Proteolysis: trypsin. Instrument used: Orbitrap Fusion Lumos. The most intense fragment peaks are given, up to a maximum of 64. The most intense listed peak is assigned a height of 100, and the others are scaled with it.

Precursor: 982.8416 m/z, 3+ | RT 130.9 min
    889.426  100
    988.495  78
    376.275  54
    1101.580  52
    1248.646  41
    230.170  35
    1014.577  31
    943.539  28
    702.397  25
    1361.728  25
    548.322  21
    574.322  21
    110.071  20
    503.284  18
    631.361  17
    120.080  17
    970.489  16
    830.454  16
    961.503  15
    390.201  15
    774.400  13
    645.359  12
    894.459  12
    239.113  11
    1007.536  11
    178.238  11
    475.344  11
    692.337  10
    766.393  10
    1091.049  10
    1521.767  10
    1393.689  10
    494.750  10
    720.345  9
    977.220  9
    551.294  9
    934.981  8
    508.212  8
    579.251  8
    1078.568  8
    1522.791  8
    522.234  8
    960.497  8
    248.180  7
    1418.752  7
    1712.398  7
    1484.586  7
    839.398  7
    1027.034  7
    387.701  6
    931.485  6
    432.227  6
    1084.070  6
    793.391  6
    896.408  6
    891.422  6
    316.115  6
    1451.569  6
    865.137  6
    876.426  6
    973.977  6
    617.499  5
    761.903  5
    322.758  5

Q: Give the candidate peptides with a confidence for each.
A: {"[TMT6plex]-C[Carbamidomethyl]LAAEDVIFIGPDTHAIQAM[Oxidation]GDK[TMT6plex]": 0.99}

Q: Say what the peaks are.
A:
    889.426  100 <b6>
    988.495  78 <b7>
    376.275  54 <y1>
    1101.580  52 <b8>
    1248.646  41 <b9>
    230.170  35 <cleaved tag>
    1014.577  31 <y8-CH4SO>
    943.539  28 <y7-CH4SO>
    702.397  25 <y5-CH4SO>
    1361.728  25 <b10>
    548.322  21 <y3>
    574.322  21 <b3>
    110.071  20 <H immonium>
    503.284  18 <b2>
    631.361  17 <y4-CH4SO>
    120.080  17 <F immonium>
    970.489  16 <b16^2>
    830.454  16 <y6-CH4SO>
    961.503  15 <prec-CH4SO^3>
    390.201  15 <b1>
    774.400  13 <b5>
    645.359  12 <b4>
    894.459  12 <y6>
    239.113  11 <int(TH)>
    1007.536  11 <y7>
    178.238  11 <unknown>
    475.344  11 <unknown>
    692.337  10 <unknown>
    766.393  10 <y5>
    1091.049  10 <unknown>
    1521.767  10 <unknown>
    1393.689  10 <unknown>
    494.750  10 <unknown>
    720.345  9 <unknown>
    977.220  9 <unknown>
    551.294  9 <unknown>
    934.981  8 <b15^2>
    508.212  8 <unknown>
    579.251  8 <unknown>
    1078.568  8 <y8>
    1522.791  8 <unknown>
    522.234  8 <int(PDTHA)>
    960.497  8 <a7>
    248.180  7 <unknown>
    1418.752  7 <b11>
    1712.398  7 <unknown>
    1484.586  7 <unknown>
    839.398  7 <unknown>
    1027.034  7 <b17^2>
    387.701  6 <unknown>
    931.485  6 <unknown>
    432.227  6 <unknown>
    1084.070  6 <unknown>
    793.391  6 <y13^2>
    896.408  6 <unknown>
    891.422  6 <unknown>
    316.115  6 <int(AED)>
    1451.569  6 <unknown>
    865.137  6 <unknown>
    876.426  6 <unknown>
    973.977  6 <unknown>
    617.499  5 <unknown>
    761.903  5 <unknown>
    322.758  5 <unknown>

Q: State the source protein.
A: Propionyl-CoA carboxylase alpha chain, mitochondrial (PCCA, A0ABI7WMW2), residues 184 to 206.

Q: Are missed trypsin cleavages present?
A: There are none.